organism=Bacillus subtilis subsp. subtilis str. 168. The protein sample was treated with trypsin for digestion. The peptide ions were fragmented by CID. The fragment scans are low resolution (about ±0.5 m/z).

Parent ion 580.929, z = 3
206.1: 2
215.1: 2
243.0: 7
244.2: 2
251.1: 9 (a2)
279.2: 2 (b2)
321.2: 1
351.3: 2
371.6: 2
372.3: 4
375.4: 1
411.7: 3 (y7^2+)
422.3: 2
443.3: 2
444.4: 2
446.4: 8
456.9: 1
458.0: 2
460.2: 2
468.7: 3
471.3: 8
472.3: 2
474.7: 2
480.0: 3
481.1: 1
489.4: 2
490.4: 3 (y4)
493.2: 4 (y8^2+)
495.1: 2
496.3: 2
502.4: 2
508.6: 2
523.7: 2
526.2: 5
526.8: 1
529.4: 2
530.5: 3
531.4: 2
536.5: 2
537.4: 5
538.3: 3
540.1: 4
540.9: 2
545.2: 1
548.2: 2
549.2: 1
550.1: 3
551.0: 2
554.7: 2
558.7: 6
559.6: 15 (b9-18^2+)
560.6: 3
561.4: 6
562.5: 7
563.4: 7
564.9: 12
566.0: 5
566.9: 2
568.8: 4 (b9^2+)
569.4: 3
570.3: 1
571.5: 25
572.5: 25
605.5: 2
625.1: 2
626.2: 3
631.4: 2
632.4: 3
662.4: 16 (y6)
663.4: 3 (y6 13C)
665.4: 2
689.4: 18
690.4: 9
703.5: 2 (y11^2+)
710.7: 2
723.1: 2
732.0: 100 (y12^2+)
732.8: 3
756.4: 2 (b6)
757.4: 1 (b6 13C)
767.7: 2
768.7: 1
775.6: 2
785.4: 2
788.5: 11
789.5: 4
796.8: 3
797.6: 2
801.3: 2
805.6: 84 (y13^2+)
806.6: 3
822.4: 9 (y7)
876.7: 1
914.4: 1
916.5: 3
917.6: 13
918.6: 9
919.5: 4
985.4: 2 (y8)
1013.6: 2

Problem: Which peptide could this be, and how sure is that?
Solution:
1) MFGRTYYC(+57.02)GDITEK, 99%

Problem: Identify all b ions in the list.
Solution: b2, b6 and b9.

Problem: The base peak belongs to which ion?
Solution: It is y12^2+ at m/z 732.0: the last 12 residues (GRTYYCGDITEK), charge 2+.